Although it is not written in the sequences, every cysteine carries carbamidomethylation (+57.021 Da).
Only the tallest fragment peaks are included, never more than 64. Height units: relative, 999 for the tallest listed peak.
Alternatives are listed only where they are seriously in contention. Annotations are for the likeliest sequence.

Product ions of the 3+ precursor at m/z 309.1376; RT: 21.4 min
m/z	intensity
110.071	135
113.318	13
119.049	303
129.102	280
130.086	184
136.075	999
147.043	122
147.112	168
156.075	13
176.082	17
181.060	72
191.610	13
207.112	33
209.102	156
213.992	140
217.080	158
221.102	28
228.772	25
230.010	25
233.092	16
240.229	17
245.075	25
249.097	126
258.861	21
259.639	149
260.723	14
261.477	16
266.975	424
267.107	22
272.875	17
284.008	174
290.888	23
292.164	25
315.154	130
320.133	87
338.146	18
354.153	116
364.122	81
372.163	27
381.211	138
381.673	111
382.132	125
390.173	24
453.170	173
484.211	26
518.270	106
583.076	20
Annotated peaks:
m/z 110.071: Imm-H
m/z 129.102: y1-H2O
m/z 130.086: y1-NH3
m/z 136.075: Imm-Y
m/z 147.112: y1
m/z 209.102: int. HA
m/z 217.080: int. DE-CO
m/z 245.075: int. DE
m/z 249.097: int. EH-H2O
m/z 259.639: y4++
m/z 267.107: int. EH
m/z 292.164: y2-H2O
m/z 315.154: y5-H2O++
m/z 320.133: int. EHA-H2O
m/z 338.146: int. EHA
m/z 364.122: int. DEH-H2O
m/z 372.163: int. HAY
m/z 381.211: y3
m/z 381.673: y6++
m/z 382.132: int. DEH
m/z 453.170: int. DEHA
m/z 518.270: y4
Matches:
1. YDEHAYK: 0.95
Chemical formula: C42H56N10O14 | Calculated mass: 924.3977 Da | Mass error: -7.3 ppm | Matched intensity: 67% | Cleavages seen: 4 of 6 | Species: Homo sapiens | Neutral mass: 924.391 Da | Order not shown by the fragments: D2-E3, A5-Y6

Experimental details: The sample was sourced from Homo sapiens. Digested with trypsin. MS2 fragmentation method: HCD.